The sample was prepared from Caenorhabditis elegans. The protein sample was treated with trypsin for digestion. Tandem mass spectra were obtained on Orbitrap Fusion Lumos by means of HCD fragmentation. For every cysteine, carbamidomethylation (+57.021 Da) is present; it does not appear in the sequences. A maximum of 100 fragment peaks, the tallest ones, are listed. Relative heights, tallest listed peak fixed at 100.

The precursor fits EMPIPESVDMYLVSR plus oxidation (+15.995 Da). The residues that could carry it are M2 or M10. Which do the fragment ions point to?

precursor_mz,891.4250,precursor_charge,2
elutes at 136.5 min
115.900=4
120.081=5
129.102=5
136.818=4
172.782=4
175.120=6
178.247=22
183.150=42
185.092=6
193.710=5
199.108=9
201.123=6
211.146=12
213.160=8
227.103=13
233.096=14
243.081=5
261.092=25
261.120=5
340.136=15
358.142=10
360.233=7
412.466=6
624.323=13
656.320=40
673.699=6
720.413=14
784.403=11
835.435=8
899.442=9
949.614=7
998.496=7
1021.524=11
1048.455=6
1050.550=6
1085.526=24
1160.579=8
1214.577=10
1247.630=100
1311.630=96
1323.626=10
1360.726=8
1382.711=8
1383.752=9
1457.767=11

Localization to M10 is in line with b2 at 261.092, y11++ at 656.320 and y11 at 1311.630; localization to M2 is not. The modification resides on M10; written in full, EMPIPESVDM[+15.9949]YLVSR.

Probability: 99%
Peaks accounted for: 175.12 y1, 784.40 y6, 899.44 y7, 998.50 y8, 1085.53 y9, 1214.58 y10, 1311.63 y11, 656.32 y11++, 261.09 b2, 358.14 b3, 835.44 y7-CH4SO, 1247.63 y11-CH4SO, 624.32 y11-CH4SO++, 1457.77 y13-CH4SO, 243.08 b2-H2O, 340.14 b3-H2O, 233.10 a2, 183.15 internal PI-CO, 199.11 internal PE-CO, 211.15 internal PI, 213.16 internal LV, 227.10 internal PE